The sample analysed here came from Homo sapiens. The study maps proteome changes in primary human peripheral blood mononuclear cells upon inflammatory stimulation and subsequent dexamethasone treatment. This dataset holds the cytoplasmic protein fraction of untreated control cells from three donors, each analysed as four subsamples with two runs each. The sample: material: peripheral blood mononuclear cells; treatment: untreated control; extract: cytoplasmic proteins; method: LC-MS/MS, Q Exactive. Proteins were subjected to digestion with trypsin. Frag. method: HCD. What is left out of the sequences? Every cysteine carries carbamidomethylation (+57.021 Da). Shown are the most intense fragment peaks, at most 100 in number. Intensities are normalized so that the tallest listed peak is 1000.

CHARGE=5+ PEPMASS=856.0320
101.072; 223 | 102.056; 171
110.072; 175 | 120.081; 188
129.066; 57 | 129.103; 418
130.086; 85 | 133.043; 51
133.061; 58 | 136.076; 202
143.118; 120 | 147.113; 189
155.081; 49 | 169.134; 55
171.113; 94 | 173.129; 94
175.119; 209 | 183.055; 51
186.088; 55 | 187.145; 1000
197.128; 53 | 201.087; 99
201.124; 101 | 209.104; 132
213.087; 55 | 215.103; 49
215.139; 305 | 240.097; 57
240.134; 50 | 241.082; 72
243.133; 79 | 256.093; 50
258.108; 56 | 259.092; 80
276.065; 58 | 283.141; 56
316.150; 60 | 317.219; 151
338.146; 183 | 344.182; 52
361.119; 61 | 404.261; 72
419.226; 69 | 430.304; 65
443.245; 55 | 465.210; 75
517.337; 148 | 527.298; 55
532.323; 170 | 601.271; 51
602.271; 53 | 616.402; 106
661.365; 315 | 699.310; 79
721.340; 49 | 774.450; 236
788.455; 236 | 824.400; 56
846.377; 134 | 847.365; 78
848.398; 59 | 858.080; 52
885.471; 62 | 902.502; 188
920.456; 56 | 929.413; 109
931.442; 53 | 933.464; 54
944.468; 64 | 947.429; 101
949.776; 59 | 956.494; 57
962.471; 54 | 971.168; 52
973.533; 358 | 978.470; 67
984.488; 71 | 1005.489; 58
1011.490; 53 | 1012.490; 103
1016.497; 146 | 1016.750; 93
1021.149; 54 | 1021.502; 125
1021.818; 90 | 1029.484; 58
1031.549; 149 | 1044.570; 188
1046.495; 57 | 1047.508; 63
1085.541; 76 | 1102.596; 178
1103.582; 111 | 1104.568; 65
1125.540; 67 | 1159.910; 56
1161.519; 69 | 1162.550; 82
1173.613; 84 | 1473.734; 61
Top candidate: TLEEEAKTHEAQIQEMRQKHSQAVEELAEQLEQTKR (good, 90%)
Modified residues: none | Calculated mass: 4275.1190 Da | Precursor mass error: +1.1 ppm | Share of listed intensity explained: 38% | Backbone bonds with an ion: 13 of 35 | Protein's organism: Homo sapiens | Precursor neutral mass: 4275.124 Da | Stretches of unproven order: T1-L2, A6-V24, T34-K35
Peak identities:
immonium Q 101.072
immonium E 102.056
immonium H 110.072
y1 175.119
a2 187.145
b2-H2O 197.128
b2 215.139
HEA internal 338.146
b3 344.182
y3 404.261
y7-NH3 2+ 443.245
y4 532.323
b5 602.271
y5 661.365
y6 774.450
y7-NH3 885.471
y7 902.502
b26 3+ 1021.149
b9-H2O 1021.502
y8 1031.549
y9-NH3 1085.541
y9 1102.596
b29 3+ 1125.540
y12 1473.734